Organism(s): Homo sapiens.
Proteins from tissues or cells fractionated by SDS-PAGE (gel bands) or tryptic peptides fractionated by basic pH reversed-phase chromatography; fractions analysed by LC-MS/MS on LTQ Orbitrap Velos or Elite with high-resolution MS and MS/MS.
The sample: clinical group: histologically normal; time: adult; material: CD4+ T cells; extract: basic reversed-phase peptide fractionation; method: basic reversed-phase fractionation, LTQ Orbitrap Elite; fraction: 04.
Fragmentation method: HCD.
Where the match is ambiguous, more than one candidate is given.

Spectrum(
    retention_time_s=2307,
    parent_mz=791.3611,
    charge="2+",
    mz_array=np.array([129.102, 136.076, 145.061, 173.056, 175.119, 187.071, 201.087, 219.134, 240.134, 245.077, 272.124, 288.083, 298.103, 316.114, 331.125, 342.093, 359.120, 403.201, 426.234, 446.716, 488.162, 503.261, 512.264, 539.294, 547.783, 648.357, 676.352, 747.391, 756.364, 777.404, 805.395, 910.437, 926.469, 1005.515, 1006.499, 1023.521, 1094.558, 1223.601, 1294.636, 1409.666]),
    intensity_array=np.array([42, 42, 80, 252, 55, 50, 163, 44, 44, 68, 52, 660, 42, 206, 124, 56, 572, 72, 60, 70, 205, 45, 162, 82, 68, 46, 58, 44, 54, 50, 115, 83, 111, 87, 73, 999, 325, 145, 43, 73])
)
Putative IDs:
1. (carb)-EDAEAPGIRDHESL (confidence 99%)
Molecular formula: C64H100N20O27 | Monoisotopic mass: 1580.7067 Da | Precursor mass error: +0.6 ppm
Peak assignments: {"a1": 145.06, "b1": 173.06, "internal-DA": 187.07, "internal-AE": 201.09, "y2": 219.13, "internal-AEA": 272.12, "b2": 288.08, "internal-DAE-H2O": 298.10, "internal-DAE": 316.11, "a3": 331.13, "b3": 359.12, "b4": 488.16, "y9-H2O 2+": 503.26, "y9 2+": 512.26, "internal-PGIRD": 539.29, "y10 2+": 547.78, "internal-PGIRDH": 676.35, "y6": 756.36, "y8": 926.47, "y9-H2O": 1005.52, "y9-NH3": 1006.50, "y9": 1023.52, "y10": 1094.56, "y11": 1223.60, "y12": 1294.64, "y13": 1409.67}